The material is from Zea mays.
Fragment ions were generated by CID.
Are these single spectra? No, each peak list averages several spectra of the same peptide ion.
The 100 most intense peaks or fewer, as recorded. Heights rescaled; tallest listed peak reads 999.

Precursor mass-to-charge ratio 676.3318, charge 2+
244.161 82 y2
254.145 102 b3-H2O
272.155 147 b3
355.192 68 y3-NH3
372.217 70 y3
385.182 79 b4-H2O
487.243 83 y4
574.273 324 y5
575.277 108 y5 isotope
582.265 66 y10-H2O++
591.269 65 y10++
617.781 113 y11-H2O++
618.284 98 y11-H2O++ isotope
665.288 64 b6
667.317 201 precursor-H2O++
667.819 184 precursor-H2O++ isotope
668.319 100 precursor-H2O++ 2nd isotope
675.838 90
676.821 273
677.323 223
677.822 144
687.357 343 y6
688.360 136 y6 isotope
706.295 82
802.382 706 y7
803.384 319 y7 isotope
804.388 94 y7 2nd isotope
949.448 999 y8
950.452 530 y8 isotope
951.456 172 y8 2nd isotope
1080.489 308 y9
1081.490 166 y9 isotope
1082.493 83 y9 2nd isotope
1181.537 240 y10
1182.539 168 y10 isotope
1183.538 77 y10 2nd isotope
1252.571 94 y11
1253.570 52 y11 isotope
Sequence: VATMFDLSDQPK, confident
Mods: none
Molecular formula: C59H94N14O20S
Order taken from the database: P11-K12